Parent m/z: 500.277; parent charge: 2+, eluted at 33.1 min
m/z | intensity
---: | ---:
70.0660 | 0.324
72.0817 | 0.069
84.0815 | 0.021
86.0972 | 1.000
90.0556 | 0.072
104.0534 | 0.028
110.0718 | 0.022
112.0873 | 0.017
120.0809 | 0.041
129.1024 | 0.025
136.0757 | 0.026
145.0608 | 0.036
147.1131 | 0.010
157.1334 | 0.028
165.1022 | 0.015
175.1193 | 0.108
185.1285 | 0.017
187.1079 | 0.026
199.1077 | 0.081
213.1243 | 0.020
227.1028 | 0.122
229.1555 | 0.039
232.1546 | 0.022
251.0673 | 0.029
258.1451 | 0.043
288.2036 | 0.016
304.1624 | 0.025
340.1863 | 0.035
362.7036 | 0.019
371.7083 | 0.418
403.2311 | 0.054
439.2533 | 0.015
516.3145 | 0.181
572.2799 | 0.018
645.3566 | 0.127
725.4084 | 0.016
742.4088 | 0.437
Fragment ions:
86.0972 → L/I immonium
742.4088 → y6+
371.7083 → y6++
70.0660 → P immonium
516.3145 → y4+
645.3566 → y5+
227.1028 → PE internal
175.1193 → y1+
199.1077 → PE-CO internal
72.0817 → V immonium
403.2311 → y3+
258.1451 → b3+
145.0608 → b2+
340.1863 → LPE internal
304.1624 → y2+
362.7036 → y6-H2O++
112.0873 → R-NH3 immonium
439.2533 → PELV internal
Peptide call: SGLPELVER
Reliability: very strong, 99%
Modified residues: none
Bond coverage: 7 of 8
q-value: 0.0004
From protein: Conserved domain protein (MXAN_0751, Q1DEA6)
Position in protein: 586-594
Organism: Myxococcus xanthus
Measured neutral mass: 998.539 Da
Order not fixed by the main ion series: S1-G2

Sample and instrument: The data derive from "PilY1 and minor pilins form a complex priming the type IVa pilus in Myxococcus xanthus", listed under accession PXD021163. Source species: Myxococcus xanthus DK 1622. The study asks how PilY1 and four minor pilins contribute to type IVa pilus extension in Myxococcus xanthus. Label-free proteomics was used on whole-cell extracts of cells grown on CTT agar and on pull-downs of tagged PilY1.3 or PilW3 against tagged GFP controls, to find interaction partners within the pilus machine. The sample: strain: DK1622 derivative. Proteins were digested with trypsin. Note that the instrument was Q Exactive.